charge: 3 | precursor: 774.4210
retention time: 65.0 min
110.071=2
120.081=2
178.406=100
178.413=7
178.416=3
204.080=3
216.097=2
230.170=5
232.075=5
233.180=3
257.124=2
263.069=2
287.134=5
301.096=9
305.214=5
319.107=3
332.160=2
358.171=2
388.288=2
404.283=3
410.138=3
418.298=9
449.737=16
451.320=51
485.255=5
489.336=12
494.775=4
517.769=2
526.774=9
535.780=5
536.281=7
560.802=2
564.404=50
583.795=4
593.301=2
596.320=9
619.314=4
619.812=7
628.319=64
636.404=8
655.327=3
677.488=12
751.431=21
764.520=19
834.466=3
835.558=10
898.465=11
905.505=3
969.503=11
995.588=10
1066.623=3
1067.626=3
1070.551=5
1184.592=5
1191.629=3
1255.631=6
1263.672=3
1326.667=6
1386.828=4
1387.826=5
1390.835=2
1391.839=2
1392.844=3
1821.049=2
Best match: (+304.21)-LAFDM(+15.99)ATNAAC(+57.02)ASLLK(+304.21)
Certainty: near certain, 99%
Modifications: a TMTpro tag on the N-terminus, oxidation on M5, carbamidomethylation on C11 and a TMTpro tag on K16
Share of listed intensity explained: 51%
Cleavages seen: 15 of 15
From protein: Osteoclast-stimulating factor 1 (OSTF1, Q92882)
Residues: 175-190
Protein's organism: Homo sapiens
Measured neutral mass: 2320.241 Da
Fragment assignments: 120.081 -> imm. F; 204.080 -> AC(+57.02)-CO internal; 216.097 -> TN internal; 232.075 -> AC(+57.02) internal; 257.124 -> NAA internal; 263.069 -> DM(+15.99) internal; 287.134 -> ATN internal; 301.096 -> C(+57.02)AS-H2O internal; 305.214 -> intact tag; 319.107 -> C(+57.02)AS internal; 358.171 -> ATNA internal; 410.138 -> FDM(+15.99) internal; 418.298 -> b1; 451.320 -> y1; 489.336 -> b2; 564.404 -> y2; 636.404 -> b3; 677.488 -> y3; 751.431 -> b4; 764.520 -> y4; 834.466 -> b5-CH4SO; 835.558 -> y5; 898.465 -> b5; 905.505 -> b6-CH4SO; 969.503 -> b6; 995.588 -> y6; 1066.623 -> y7; 1067.626 -> y7 iso1; 1070.551 -> b7; 1184.592 -> b8; 1191.629 -> b9-CH4SO; 1255.631 -> b9; 1326.667 -> b10

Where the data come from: The sample under study is from Homo sapiens. Proteins were proteolysed with trypsin. Fragmentation was carried out by HCD, with Orbitrap Fusion Lumos as the instrument.